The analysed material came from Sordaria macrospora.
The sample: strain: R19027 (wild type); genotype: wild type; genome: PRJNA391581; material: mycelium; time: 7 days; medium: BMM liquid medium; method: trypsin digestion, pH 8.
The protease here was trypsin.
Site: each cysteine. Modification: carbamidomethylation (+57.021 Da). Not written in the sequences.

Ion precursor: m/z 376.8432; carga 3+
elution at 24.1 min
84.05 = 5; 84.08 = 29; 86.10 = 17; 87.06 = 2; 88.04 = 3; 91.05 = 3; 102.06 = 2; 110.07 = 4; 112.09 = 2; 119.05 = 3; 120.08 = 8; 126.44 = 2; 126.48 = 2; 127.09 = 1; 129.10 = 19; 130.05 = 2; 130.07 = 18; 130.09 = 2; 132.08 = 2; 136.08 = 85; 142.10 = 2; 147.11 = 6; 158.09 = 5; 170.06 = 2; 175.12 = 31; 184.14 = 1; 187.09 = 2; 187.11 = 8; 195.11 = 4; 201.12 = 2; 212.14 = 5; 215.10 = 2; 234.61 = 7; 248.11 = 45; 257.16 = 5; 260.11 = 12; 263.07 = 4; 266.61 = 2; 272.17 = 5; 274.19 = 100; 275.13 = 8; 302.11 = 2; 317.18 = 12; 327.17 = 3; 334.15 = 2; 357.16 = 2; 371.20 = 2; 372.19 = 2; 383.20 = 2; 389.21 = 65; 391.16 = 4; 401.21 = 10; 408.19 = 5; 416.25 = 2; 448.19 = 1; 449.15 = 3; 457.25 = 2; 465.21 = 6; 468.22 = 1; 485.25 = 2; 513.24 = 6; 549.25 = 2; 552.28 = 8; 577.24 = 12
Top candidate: KM[Oxidation]DWYDVR - very high
Modified residues: oxidation on M2
Elemental formula: C50H73N13O15S
Calculated monoisotopic mass: 1127.5070 Da
Mass error: +0.7 ppm
Bonds covered: 5 of 7
Protein match: ATP-dependent 6-phosphofructokinase (SMACR_01314, A0A8S8ZWE2)
Location: 115-122
Marked peaks:
- 175.12: y1
- 274.19: y2
- 389.21: y3
- 195.11: y3^2+
- 552.28: y4
- 391.16: b3
- 577.24: b4
- 158.09: y1-17
- 257.16: y2-17
- 371.20: y3-18
- 372.19: y3-17
- 212.14: b2-64
- 327.17: b3-64
- 513.24: b4-64
- 187.11: int DV-28
- 215.10: int DV
- 263.07: int M[Oxidation]D
- 302.11: int DW
- 449.15: int M[Oxidation]DW
- 84.08: imm(K-17)
- 88.04: imm(D)
- 112.09: imm(R-17)
- 136.08: imm(Y)